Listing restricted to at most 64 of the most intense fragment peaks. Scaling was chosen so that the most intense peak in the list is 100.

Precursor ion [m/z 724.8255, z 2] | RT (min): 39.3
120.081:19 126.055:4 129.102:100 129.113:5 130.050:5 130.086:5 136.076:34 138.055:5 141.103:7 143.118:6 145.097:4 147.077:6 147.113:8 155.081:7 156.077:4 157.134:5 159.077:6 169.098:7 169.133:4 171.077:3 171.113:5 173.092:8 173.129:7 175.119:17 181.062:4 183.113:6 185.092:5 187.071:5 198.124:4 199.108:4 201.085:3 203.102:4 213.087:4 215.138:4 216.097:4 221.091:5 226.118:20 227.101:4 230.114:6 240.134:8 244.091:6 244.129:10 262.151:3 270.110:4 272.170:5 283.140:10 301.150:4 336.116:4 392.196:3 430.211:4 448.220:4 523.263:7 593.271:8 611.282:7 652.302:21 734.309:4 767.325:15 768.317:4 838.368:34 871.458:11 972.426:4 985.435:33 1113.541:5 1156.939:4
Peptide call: YGDKFADENFSR - 0.99
Formula: C64H89N17O22
Explained intensity: 39%
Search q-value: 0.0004
Precursor neutral mass: 1447.636 Da
Peptide ends: one end was not made by the enzyme
Residues whose order the peaks leave open: Y1-G2, N9-F10
Assigned peaks: 120.081 [F immonium], 129.113 [R immonium], 136.076 [Y immonium], 175.119 [y1], 221.091 [b2], 262.151 [y2], 301.150 [internal GDK], 336.116 [b3], 392.196 [y3-NH3], 448.220 [internal GDKF], 523.263 [y4], 593.271 [b5-H2O], 611.282 [b5], 652.302 [y5], 767.325 [y6], 838.368 [y7], 985.435 [y8], 1113.541 [y9]

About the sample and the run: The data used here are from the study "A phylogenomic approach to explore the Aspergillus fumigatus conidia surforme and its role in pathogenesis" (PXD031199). Sample conditions: material: conidial surface peptides (trypsin shaving); medium: potato dextrose agar. Proteins were cut into peptides with trypsin. Measurements were performed with Q Exactive HF as the instrument.